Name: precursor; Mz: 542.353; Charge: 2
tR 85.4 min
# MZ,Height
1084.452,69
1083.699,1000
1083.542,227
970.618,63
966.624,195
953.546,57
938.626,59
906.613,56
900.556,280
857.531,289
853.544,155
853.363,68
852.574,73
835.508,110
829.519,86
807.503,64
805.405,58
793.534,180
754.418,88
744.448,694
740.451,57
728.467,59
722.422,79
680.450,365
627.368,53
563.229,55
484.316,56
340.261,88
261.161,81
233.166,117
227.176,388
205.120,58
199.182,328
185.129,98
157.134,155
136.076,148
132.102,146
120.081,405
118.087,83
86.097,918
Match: ILIPRM(ox)LLV
Confidence: firm, 99%
Also possible: none
Formula: C51H94N12O11S
Intensity explained: 65%
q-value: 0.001
From protein: Discoidin domain-containing receptor 2 (DDR2, Q16832)
Neutral mass: 1082.691 Da
Assignments: 86.097 is immonium L/I; 118.087 is y1; 199.182 is a2; 227.176 is b2; 340.261 is b3; 627.368 is int PRM(ox)LL; 680.450 is y6-CH4SO; 740.451 is b6; 744.448 is y6; 793.534 is y7-CH4SO; 853.544 is b7; 857.531 is y7; 906.613 is y8-CH4SO; 938.626 is a8; 966.624 is b8; 970.618 is y8; 1083.699 is precursor
Likely interfering peptide: ALATIRLLDV, 2+, precursor 542.84. Ions: 185.129 is b2; 728.467 is y6; 829.519 is y7; 852.574 is b8; 900.556 is y8

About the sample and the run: Sample species: Homo sapiens. The sample: run type: fraction series; strain: SK-N-MC expressing HLA-A*02:01; material: cells; health: Ewing sarcoma; treatment: untreated; extract: HLA class I peptides (bb7.2 immunoprecipitation); fraction: 5. Measurement was carried out with no protease digestion. Instrument for these spectra: Orbitrap Fusion.